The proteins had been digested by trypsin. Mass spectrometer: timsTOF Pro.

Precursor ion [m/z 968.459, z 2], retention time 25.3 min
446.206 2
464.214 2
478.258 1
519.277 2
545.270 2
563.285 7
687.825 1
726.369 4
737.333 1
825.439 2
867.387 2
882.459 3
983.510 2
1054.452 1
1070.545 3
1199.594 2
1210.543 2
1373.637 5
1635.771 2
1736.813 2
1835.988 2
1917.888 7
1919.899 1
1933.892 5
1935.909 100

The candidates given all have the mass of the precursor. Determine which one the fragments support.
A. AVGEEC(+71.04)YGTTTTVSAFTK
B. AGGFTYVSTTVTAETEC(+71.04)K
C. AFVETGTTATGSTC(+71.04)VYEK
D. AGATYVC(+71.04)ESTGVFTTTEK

Answer: D

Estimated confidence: high
Marked peaks: 478.258 = y(4), 726.369 = y(6) +FT, 825.439 = y(7) +V, 882.459 = y(8) +G, 983.510 = y(9) +T, 1070.545 = y(10) +S, 1199.594 = y(11) +E, 1373.637 = y(12) +C(+71.04), 1635.771 = y(14) +YV, 1736.813 = y(15) +T, 464.214 = b(5), 563.285 = b(6) +V, 737.333 = b(7) +C(+71.04), 1054.452 = b(10) +EST, 1210.543 = b(12) +GV, 446.206 = b(5)-H2O, 545.270 = b(6)-H2O, 1935.909 = p